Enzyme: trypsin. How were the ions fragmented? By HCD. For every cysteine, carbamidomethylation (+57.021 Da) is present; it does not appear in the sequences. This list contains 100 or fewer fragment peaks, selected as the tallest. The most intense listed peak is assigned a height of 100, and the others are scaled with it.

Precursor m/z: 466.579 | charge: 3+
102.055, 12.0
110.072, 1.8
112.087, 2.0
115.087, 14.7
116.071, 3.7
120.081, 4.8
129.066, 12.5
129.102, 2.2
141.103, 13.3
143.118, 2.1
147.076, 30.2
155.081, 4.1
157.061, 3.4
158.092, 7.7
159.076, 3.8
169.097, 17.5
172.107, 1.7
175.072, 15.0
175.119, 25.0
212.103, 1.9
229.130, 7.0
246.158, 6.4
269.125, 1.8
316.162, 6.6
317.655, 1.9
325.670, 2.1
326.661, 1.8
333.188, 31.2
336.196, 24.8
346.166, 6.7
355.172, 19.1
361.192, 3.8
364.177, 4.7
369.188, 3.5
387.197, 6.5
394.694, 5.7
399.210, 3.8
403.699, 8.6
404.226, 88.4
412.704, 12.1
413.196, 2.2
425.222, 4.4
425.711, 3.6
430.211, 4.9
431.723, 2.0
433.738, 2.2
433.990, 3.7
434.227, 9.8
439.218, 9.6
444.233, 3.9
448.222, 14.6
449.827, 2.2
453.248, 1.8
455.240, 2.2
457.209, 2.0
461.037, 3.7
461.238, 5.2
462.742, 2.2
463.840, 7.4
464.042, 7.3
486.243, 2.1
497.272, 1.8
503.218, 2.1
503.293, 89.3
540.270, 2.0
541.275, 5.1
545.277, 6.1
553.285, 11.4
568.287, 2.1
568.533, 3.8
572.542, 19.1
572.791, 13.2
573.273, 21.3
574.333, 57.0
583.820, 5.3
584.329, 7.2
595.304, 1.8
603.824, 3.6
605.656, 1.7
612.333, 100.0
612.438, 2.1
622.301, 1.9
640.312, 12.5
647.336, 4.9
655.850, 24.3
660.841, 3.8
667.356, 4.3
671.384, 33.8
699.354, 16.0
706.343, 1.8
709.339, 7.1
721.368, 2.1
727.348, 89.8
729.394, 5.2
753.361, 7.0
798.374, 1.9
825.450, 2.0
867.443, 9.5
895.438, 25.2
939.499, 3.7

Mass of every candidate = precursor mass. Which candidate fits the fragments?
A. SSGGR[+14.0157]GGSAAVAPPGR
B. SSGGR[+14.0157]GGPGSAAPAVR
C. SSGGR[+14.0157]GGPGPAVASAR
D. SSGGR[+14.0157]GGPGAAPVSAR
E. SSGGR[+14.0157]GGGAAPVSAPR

Selected: C, SSGGR[+14.0157]GGPGPAVASAR. Match counts for b and y ions: 8 for A, 12 for B, 20 for C, 15 for D and 9 for E.

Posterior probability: 99%
Marked peaks:
112.087,immonium R-17
141.103,int PA-28
147.076,a(2)
155.081,int GP
157.061,b(2)-18
158.092,y(1)-17
159.076,int AS
169.097,int PA
175.072,b(2)
175.119,y(1)
212.103,int GGP
229.130,y(2)-17
246.158,y(2)
269.125,int GGPG
316.162,y(3)-17
326.661,b(8)-18^2
333.188,y(3)
336.196,y(7)^2
355.172,b(9)-18^2
364.177,b(9)^2
387.197,y(4)-17
403.699,b(10)-18^2
404.226,y(4)
412.704,b(10)^2
439.218,b(11)-18^2
448.222,b(11)^2
497.272,int PAVASA
503.293,y(5)
545.277,a(7)
573.273,b(7)
574.333,y(6)
583.820,y(13)^2
603.824,y(14)-17^2
612.333,y(14)^2
647.336,y(15)-17^2
655.850,y(15)^2
671.384,y(7)
699.354,a(9)
709.339,b(9)-18
727.348,b(9)
825.450,y(9)
867.443,a(11)
895.438,b(11)
939.499,y(11)